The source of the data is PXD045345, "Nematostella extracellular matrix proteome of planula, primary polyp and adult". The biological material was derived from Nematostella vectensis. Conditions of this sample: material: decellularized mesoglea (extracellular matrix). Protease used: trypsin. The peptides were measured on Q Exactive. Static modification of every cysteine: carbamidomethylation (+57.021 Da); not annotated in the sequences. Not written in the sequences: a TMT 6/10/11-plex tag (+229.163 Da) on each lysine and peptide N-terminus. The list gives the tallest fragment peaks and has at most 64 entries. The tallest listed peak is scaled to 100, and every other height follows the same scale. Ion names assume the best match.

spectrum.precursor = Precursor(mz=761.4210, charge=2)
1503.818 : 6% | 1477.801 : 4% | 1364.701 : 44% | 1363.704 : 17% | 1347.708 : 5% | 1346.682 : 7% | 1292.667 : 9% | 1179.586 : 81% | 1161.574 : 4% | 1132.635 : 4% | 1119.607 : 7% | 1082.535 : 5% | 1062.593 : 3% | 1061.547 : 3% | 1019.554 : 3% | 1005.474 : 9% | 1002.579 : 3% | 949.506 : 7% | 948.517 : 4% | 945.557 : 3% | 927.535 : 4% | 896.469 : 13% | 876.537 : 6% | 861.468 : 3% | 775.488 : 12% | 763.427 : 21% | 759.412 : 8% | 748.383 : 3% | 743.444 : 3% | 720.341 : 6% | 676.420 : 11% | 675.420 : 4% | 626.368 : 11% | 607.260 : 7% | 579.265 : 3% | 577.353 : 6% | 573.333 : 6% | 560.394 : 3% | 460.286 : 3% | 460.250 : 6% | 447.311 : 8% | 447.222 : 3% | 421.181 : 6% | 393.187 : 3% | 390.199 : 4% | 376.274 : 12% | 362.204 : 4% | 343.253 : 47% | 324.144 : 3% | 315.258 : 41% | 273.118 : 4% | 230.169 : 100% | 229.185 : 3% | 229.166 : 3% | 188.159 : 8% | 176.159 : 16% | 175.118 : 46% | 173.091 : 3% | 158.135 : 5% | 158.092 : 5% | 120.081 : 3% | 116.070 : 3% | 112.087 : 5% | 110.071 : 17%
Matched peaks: {"y1 +R": 175.118, "y4 +GLD": 460.250, "y5 +L": 573.333, "y6 +W": 759.412, "y7 +H": 896.469, "y9 +GE": 1082.535, "y10 +P": 1179.586, "b1 +L": 343.253, "b4 +PGE": 626.368, "b5 +H": 763.427, "b6 +W": 949.506, "b7 +L": 1062.593, "b8 +G": 1119.607, "b10 +LD": 1347.708, "y1-NH3": 158.092, "y2-NH3": 273.118, "y10-H2O": 1161.574, "a1": 315.258, "int(HW)": 324.144, "int(PGEH)": 421.181, "int(PGEHW)": 607.260, "int(PGEHWL)": 720.341, "immonium H": 110.071, "immonium R-NH3": 112.087, "cleaved tag": 230.169}
Top hit: LPGEHWLGLDR (99%)
PTMs: only the fixed ones; Elemental formula: C67[13C]4H109N18[15N]O18; Monoisotopic mass: 1520.8303 Da; Precursor mass error: -1.8 ppm; Share of listed intensity explained: 65%; Bonds covered: 8 of 10; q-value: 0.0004; Protein: Fibrinogen C-terminal domain-containing protein (NEMVEDRAFT_v1g123220, A7SLX6); Residues: 39-49; Species: Nematostella vectensis; Precursor neutral mass: 1520.827 Da; Stretches of unproven order: G3-E4, L9-D10